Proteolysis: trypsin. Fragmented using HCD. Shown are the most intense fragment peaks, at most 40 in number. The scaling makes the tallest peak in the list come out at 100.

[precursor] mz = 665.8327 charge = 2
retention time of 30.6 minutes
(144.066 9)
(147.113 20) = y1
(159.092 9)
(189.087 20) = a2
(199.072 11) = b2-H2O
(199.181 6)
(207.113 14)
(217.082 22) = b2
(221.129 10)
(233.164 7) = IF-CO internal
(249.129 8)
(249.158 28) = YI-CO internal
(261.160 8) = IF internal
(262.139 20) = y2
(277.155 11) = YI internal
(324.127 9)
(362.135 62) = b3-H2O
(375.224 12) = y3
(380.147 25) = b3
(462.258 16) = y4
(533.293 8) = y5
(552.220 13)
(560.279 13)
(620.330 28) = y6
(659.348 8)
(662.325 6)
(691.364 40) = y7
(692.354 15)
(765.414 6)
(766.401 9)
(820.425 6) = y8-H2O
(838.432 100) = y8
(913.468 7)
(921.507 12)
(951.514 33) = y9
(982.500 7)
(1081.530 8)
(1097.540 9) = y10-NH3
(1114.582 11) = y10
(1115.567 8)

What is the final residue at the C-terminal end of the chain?
Lysine (K).

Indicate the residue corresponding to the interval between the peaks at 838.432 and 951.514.
A difference of 113.082 is observed; it matches leucine or isoleucine (L/I), residue mass 113.084.

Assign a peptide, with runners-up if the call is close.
{"DTYIFASASLDK": "99%"}